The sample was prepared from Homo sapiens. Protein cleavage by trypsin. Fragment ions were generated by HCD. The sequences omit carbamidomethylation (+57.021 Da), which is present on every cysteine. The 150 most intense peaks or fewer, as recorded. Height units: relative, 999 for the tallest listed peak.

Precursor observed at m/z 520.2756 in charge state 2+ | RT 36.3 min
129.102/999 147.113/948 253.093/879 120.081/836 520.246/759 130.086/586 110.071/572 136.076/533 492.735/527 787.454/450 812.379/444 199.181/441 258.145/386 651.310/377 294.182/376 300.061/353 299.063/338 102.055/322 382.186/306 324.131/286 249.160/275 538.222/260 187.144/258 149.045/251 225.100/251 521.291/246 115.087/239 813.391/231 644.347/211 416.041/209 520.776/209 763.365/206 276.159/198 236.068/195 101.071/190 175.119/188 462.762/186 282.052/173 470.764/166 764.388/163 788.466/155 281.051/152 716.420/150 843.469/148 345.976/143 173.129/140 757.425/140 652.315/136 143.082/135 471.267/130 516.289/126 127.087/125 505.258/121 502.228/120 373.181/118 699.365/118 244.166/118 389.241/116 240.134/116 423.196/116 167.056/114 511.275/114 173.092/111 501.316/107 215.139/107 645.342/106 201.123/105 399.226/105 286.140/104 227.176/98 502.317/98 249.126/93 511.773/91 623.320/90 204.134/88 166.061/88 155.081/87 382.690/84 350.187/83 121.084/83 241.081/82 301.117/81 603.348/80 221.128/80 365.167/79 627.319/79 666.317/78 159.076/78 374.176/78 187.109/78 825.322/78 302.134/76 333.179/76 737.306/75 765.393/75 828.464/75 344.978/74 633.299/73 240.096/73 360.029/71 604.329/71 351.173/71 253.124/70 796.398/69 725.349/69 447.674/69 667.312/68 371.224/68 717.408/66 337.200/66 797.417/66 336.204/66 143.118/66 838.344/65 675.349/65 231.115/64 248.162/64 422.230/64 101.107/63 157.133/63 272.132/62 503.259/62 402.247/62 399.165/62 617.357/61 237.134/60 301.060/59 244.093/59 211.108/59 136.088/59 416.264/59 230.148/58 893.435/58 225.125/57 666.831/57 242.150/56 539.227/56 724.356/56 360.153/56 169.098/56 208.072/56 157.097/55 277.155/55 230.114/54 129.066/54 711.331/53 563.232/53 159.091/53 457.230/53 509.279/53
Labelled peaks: 101.11 K immonium, 110.07 H immonium, 129.10 y_1-H2O+, 130.09 y_1-NH3+, 147.11 y_1+, 225.10 a_2+, 253.09 b_2+, 258.15 y_2-H2O+, 276.16 y_2+, 286.14 internal AVD, 324.13 b_3+, 389.24 y_3+, 399.23 internal AVDL, 423.20 b_4+, 462.76 y_8++, 511.28 prec-H2O++, 511.77 prec-H2O++ isotope, 538.22 b_5+, 539.23 b_5+ isotope, 617.36 y_5+, 623.32 a_6+, 633.30 b_6-H2O+, 651.31 b_6+, 652.32 b_6+ isotope, 716.42 y_6+, 764.39 b_7+, 765.39 b_7+ isotope, 787.45 y_7+, 893.44 b_8+
Top candidate: DHAVDLIQ[+0.9840]K
Match confidence: 0.99
Monoisotopic mass: 1038.5346 Da
Mass error: +2.0 ppm
Intensity explained: 33%
Backbone bonds with an ion: 8 of 8
Precursor neutral mass: 1038.537 Da